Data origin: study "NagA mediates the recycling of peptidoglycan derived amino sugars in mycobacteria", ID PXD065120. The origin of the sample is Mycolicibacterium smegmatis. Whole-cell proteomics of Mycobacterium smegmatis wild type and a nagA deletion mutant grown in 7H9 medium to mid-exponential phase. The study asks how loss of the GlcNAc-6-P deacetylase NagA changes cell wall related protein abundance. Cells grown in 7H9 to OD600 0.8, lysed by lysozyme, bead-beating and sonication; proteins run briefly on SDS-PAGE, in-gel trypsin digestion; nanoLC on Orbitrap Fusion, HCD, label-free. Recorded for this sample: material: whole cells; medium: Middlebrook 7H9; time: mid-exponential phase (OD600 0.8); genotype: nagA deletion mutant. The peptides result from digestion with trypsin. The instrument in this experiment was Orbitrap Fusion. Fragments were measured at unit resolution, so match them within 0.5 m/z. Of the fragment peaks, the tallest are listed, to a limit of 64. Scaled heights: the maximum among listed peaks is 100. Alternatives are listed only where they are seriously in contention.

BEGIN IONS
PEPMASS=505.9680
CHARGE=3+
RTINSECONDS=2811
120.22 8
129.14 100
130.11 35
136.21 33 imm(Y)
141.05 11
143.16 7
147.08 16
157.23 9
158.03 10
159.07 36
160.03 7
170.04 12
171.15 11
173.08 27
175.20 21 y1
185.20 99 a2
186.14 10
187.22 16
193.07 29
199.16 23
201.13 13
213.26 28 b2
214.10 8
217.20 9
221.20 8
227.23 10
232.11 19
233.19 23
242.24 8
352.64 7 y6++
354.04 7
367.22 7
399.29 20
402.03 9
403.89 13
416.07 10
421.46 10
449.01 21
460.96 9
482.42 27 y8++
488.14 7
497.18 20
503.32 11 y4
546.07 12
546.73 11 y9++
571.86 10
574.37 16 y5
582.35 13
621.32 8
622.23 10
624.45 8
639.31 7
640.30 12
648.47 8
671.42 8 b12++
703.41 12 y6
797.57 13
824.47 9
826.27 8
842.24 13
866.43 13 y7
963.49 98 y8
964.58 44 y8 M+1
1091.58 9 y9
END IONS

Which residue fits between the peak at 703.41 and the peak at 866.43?
That is a gap of 163.02, so it matches tyrosine (Y) (residue mass 163.06).

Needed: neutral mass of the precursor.
1514.882 Da, where the mass equals 3 times (m/z − 1.00728).

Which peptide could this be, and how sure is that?
LVVIKPYEASQLR (confidence 99%)

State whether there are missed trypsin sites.
Zero.